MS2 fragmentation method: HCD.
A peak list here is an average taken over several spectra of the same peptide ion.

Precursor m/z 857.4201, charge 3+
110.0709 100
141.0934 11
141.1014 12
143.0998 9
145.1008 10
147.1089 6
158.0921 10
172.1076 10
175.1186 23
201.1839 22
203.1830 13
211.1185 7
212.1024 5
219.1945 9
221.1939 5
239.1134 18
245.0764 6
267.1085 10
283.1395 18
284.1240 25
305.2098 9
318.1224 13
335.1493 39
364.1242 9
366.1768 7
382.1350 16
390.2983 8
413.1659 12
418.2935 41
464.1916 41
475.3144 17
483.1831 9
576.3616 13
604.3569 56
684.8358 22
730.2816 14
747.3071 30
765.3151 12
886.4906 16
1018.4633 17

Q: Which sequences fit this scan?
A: [+304.2054]-IGEPGQTHEDLAASLPADEC[+57.0215]R [confident]

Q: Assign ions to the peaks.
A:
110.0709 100 immonium H
141.0934 11 ?
141.1014 12 ?
143.0998 9 ?
145.1008 10 ?
147.1089 6 ?
158.0921 10 y1-NH3
172.1076 10 ?
175.1186 23 y1
201.1839 22 ?
203.1830 13 ?
211.1185 7 internal-TH-CO
212.1024 5 ?
219.1945 9 ?
221.1939 5 ?
239.1134 18 internal-TH
245.0764 6 internal-ED
267.1085 10 internal-HE
283.1395 18 internal-PGQ
284.1240 25 internal-GEP
305.2098 9 tag ion
318.1224 13 y2-NH3
335.1493 39 y2
364.1242 9 internal-HED-H2O
366.1768 7 ?
382.1350 16 internal-HED
390.2983 8 a1
413.1659 12 internal-PADE
418.2935 41 b1
464.1916 41 y3
475.3144 17 b2
483.1831 9 internal-THED
576.3616 13 a3
604.3569 56 b3
684.8358 22 b10++
730.2816 14 y6-NH3
747.3071 30 y6
765.3151 12 ?
886.4906 16 b6
1018.4633 17 y9

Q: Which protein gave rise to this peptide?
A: Actin-depolymerizing factor 3 (ADF3, Q9ZSK4), residues 46 to 66.

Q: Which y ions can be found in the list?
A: y1, y2, y3, y6 and y9.

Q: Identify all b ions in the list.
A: b1, b2, b3, b6 and b10.